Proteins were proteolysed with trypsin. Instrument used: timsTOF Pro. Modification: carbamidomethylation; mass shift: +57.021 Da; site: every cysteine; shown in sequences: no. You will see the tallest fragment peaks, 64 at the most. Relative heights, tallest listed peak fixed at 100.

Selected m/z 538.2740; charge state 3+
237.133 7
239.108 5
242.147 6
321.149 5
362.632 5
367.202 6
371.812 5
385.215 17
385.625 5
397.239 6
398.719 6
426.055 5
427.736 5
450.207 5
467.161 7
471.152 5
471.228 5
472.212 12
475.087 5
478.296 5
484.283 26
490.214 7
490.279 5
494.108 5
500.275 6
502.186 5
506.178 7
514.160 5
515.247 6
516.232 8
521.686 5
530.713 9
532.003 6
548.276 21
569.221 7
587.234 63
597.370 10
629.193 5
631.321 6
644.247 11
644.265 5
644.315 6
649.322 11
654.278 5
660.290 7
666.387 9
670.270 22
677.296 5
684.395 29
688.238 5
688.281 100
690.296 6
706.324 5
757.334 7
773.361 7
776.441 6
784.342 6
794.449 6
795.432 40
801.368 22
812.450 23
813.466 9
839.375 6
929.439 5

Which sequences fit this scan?
RDAEDTLQSLVHTK (high, 99%)

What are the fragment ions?
688.28 (b6), 587.23 (b5), 795.43 (y7-NH3), 684.40 (y6), 484.28 (y4), 812.45 (y7), 801.37 (b7), 670.27 (b6-H2O), 385.22 (y3), 472.21 (b4), 597.37 (y5), 666.39 (y6-H2O), 569.22 (b5-H2O), 237.13 (internal VH), 660.29 (a6), 367.20 (y3-H2O), 242.15 (internal LQ), 784.34 (b7-NH3), 794.45 (y7-H2O), 929.44 (b8)

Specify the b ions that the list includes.
b4, b5, b6, b7 and b8.

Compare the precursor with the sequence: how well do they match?
The calculated value is m/z 538.2812, and the resulting error is -13.3 ppm.

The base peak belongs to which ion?
The peak at m/z 688.281 is the ion b6, which here means the first 6 residues (RDAEDT), charge 1+.

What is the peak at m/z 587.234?
The peak at m/z 587.234 is b5: the first 5 residues (RDAED), charge 1+.